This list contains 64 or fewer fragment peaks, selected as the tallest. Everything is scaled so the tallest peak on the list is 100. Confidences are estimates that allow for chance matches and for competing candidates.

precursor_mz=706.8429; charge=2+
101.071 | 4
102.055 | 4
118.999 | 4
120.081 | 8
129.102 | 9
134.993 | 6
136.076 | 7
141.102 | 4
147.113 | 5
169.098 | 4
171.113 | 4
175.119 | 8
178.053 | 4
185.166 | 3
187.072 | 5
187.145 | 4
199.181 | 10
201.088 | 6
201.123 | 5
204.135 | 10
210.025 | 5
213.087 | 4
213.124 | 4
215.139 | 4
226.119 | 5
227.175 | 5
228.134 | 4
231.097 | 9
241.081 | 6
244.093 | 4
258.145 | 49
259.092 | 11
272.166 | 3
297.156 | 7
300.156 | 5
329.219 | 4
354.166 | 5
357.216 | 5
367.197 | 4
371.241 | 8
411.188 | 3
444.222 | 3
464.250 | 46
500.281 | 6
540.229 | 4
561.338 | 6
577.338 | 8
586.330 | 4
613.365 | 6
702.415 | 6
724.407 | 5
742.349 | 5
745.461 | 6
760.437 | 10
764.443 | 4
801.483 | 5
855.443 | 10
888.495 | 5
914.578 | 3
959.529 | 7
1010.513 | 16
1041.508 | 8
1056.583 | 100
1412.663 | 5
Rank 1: EELGEMFLPYGK
Confidence in the match: 99%
PTMs: none
Monoisotopic mass: 1411.6694 Da
Mass error: +1.3 ppm
Explained intensity: 31%
Neutral mass: 1411.671 Da
Order not fixed by the main ion series: G4-E5
Assigned peaks: 102.055 [a1], 120.081 [Imm-F], 129.102 [y1-H2O], 136.076 [Imm-Y], 147.113 [y1], 204.135 [y2], 231.097 [a2], 241.081 [b2-H2O], 259.092 [b2], 300.156 [ELG internal], 354.166 [b3-H2O], 367.197 [y3], 411.188 [b4-H2O], 464.250 [y4], 540.229 [b5-H2O], 577.338 [y5], 724.407 [y6], 855.443 [y7], 1041.508 [y9]

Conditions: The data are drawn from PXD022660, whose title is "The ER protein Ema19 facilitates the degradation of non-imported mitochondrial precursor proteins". Species in the dataset: Chlamydomonas reinhardtii and Saccharomyces cerevisiae. Digestion was done with trypsin. Run on Q Exactive HF. Processing: isotope clusters collapsed and converted to charge 1; other peaks left as measured.